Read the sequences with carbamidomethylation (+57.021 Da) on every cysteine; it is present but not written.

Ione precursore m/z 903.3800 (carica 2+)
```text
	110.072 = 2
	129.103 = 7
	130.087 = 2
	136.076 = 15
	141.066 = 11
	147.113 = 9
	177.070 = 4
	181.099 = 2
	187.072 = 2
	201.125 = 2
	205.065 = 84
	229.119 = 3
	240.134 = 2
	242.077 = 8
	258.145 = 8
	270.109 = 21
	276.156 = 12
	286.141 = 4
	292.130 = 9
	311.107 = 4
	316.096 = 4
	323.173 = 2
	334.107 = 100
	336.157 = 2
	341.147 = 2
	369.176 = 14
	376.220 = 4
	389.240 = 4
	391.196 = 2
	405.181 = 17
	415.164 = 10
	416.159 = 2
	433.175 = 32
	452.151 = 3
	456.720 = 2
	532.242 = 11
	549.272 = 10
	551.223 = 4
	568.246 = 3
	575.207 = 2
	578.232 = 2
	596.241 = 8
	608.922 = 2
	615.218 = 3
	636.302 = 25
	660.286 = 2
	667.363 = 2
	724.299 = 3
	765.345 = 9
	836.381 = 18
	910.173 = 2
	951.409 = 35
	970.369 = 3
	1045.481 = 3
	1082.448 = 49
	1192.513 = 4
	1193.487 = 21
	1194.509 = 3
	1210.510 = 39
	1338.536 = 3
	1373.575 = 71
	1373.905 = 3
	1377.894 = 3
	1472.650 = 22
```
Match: M(+15.99)GEVYQMDAESCIEK, probability 90%
Chemical formula: C73H116N18O29S3
Calculated mass: 1804.7318 Da
Mass error: +7.6 ppm
Share of listed intensity explained: 91%
Protein's organism: Homo sapiens
Precursor neutral mass: 1804.745 Da
Order taken from the database: M1-G2
Fragment ions: 147.113: y1, 276.156: y2, 389.240: y3, 549.272: y4, 636.302: y5, 765.345: y6, 836.381: y7, 951.409: y8, 1082.448: y9, 1210.510: y10, 1373.575: y11, 1472.650: y12, 205.065: b2, 334.107: b3, 433.175: b4, 596.241: b5, 724.299: b6, 970.369: b8, 129.103: y1-H2O, 130.087: y1-NH3, 258.145: y2-H2O, 532.242: y4-NH3, 1193.487: y10-NH3, 141.066: b2-CH4SO, 270.109: b3-CH4SO, 316.096: b3-H2O, 369.176: b4-CH4SO, 415.164: b4-H2O, 578.232: b5-H2O, 177.070: a2, 405.181: a4, 568.246: a5, 187.072: int(GE), 201.125: int(EV-CO), 229.119: int(EV), 286.141: int(GEV), 292.130: int(YQ), 391.196: int(VYQ), 136.076: imm Y

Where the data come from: The origin of the sample is Homo sapiens. Experimental condition: strain: HEK293T; material: cells; method: Q Exactive, data-dependent MS/MS. The protein sample was treated with trypsin for digestion. Dissociation method: HCD.